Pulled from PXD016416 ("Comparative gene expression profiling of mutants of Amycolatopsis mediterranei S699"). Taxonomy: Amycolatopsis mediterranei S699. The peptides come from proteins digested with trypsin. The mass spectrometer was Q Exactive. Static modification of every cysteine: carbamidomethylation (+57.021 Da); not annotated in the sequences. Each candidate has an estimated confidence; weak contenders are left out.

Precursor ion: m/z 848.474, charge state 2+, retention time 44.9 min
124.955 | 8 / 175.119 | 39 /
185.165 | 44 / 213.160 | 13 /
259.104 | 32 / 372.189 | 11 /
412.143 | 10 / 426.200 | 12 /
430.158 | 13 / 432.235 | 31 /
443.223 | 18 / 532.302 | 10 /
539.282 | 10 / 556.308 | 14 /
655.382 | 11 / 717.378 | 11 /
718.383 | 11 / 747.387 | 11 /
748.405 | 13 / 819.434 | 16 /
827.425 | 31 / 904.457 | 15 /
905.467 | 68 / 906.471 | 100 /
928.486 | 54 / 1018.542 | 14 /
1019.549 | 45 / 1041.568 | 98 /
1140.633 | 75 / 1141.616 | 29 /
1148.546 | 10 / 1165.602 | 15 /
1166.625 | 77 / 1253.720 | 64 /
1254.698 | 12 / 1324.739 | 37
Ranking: {"SGNLALVLTNSGPTPVR": "99%"}
Mods: none
Molecular formula: C73H126N22O24
Theoretical neutral mass: 1694.9315 Da
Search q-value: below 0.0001
Measured neutral mass: 1694.933 Da
Labelled peaks: y1 175.12; internal-LV-CO 185.17; internal-LV 213.16; b3 259.10; b4 372.19; b5-NH3 426.20; b5 443.22; b6-NH3 539.28; b6 556.31; b7 655.38; y8 827.43; y9 928.49; y10 1041.57; y11 1140.63; y12 1253.72; y13 1324.74